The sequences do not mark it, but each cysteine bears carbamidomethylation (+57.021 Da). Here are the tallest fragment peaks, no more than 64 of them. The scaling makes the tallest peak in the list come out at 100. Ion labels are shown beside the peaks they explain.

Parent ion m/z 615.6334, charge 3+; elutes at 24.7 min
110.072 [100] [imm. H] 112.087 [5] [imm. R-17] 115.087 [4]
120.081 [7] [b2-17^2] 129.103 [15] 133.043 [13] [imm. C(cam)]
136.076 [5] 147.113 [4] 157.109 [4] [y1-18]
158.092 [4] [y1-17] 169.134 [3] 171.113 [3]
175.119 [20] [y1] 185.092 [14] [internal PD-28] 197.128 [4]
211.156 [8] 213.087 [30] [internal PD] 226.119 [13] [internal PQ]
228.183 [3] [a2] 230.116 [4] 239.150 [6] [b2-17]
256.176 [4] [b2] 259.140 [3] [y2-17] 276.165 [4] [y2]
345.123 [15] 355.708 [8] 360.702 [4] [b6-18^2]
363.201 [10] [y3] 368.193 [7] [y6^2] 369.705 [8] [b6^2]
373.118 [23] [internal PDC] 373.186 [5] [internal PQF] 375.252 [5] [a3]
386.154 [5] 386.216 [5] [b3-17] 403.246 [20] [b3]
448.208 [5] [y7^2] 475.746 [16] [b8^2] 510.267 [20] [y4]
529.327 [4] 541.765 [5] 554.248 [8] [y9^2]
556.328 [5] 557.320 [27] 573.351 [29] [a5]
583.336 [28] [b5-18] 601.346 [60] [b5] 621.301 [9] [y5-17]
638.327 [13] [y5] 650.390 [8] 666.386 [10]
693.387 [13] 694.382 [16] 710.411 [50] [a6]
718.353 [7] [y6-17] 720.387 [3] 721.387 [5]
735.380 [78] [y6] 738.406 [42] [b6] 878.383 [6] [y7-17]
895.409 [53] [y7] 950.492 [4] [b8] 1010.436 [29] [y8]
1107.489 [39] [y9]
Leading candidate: RVFPTHPDCPQFSTR
Confidence: high
Other contenders: none found
Modifications: only the fixed ones | Chemical formula: C81H121N25O23S | Precursor error: -0.2 ppm | Cleavages seen: 12 of 14 | Measured neutral mass: 1843.878 Da | Residues the ladder does not order: R1-V2, P4-T5

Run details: Experimental condition: run type: standard. Fragmentation was carried out by HCD. Sample: chemically synthesised peptides.